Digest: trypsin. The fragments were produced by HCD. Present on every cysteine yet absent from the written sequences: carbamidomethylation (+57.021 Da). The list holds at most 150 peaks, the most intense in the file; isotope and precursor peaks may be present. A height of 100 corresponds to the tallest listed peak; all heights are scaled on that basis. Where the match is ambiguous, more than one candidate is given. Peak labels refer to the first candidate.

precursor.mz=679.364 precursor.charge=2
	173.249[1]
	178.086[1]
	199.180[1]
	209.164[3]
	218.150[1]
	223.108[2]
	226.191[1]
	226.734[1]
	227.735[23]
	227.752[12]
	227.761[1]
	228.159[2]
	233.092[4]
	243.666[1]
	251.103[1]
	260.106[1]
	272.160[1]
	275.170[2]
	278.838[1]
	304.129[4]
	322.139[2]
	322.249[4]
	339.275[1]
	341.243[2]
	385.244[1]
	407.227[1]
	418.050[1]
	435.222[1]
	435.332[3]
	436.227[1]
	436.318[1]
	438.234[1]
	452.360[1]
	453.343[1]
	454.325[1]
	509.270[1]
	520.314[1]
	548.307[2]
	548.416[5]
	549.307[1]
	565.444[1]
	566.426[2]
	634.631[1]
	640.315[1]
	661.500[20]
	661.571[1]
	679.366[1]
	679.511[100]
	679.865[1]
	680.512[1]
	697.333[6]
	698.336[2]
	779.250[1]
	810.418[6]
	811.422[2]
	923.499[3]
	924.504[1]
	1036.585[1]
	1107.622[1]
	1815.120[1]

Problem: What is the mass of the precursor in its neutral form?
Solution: 1356.713 Da, from (m/z − 1.00728) × 2.

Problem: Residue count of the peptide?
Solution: Residue count: 13.

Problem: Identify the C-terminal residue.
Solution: Lysine, written K.

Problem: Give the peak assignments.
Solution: 218.150 [y2+ +AK]; 275.170 [y3+ +G]; 438.234 [y4+ +Y]; 509.270 [y5+ +A]; 640.315 [y6+ +M]; 697.333 [y7+ +G]; 810.418 [y8+ +L]; 923.499 [y9+ +I]; 1036.585 [y10+ +L]; 1107.622 [y11+ +A]; 251.103 [b2+ +YS]; 322.139 [b3+ +A]; 435.222 [b4+ +L]; 548.307 [b5+ +I]; 233.092 [b2-H2O+]; 304.129 [b3-H2O+]; 223.108 [a2+]; 407.227 [a4+]; 520.314 [a5+]; 679.366 [precursor++]; 260.106 [internal GMA]; 272.160 [internal SAL]; 385.244 [internal SALI]; 549.307 [b5+ isotope]; 679.865 [precursor++ isotope]; 698.336 [y7+ isotope]; 811.422 [y8+ isotope]; 924.504 [y9+ isotope]

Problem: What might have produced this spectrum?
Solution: YSALILGMAYGAK
Conf.: confident

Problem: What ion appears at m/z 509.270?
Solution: The peak at m/z 509.270 is the ion y5+, which here means the last 5 residues (AYGAK), charge 1+.